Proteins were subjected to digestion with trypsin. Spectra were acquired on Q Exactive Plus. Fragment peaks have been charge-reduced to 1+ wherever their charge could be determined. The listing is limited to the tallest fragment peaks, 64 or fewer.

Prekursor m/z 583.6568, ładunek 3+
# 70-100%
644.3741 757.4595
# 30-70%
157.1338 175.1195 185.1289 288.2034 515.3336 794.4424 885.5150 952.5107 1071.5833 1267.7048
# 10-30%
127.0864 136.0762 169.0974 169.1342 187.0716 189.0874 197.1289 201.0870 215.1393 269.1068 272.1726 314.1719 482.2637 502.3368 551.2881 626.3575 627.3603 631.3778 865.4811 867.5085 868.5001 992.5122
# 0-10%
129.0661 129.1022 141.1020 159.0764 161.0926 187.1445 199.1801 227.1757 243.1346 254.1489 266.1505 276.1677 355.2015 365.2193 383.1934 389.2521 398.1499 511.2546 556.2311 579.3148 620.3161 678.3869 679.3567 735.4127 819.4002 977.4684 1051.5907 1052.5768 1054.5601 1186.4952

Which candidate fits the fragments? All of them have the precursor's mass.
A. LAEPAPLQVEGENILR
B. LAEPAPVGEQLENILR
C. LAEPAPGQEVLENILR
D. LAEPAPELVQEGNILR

Answer B: LAEPAPVGEQLENILR. The b and y ion matches total 9 for A, 15 for B, 11 for C and 8 for D.

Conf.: 99%
Fragment assignments: 175.1195: y1 | 288.2034: y2 | 515.3336: y4 | 644.3741: y5 | 757.4595: y6 | 885.5150: y7 | 1071.5833: y9 | 1267.7048: y11 | 185.1289: b2 | 314.1719: b3 | 482.2637: b5 | 579.3148: b6 | 678.3869: b7 | 735.4127: b8 | 992.5122: b10 | 626.3575: y5-H2O | 867.5085: y7-H2O | 868.5001: y7-NH3 | 1054.5601: y9-NH3 | 157.1338: a2 | 141.1020: int PA-CO | 159.0764: int GE-CO | 169.0974: int PA | 169.1342: int PV-CO | 187.0716: int GE | 197.1289: int PV | 199.1801: int IL-CO | 201.0870: int AE | 215.1393: int LE-CO | 227.1757: int IL | 243.1346: int LE | 254.1489: int PVG | 266.1505: int PAP | 365.2193: int PAPV | 383.1934: int PVGE | 511.2546: int PVGEQ | 551.2881: int PAPVGE